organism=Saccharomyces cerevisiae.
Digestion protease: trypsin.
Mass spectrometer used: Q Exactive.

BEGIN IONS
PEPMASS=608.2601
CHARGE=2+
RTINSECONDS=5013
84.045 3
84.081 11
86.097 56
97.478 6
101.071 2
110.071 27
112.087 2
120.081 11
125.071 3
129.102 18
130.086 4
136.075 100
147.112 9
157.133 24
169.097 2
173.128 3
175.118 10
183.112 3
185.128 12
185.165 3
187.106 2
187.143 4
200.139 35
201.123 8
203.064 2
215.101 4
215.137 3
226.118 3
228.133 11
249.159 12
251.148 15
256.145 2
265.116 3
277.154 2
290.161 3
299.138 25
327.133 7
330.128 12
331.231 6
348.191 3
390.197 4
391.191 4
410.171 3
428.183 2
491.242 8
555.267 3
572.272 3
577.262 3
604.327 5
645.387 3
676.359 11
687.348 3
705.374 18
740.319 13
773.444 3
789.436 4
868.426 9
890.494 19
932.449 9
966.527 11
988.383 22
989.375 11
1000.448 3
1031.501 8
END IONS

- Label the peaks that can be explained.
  {"Imm-E-H2O": 84.045, "Imm-L/I": 86.097, "Imm-R-NH3": 112.087, "Imm-Y": 136.075, "y1": 175.118, "a2": 200.139, "b2": 228.133, "y3": 391.191, "y6": 740.319, "y8": 988.383}

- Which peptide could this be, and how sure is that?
  1) NIC[Methylthio]VYADESR (confidence 98%)

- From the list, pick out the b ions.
  b2.

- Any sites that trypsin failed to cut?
  It has none.

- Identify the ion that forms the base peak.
  m/z 136.075 is Imm-Y: the immonium ion of tyrosine.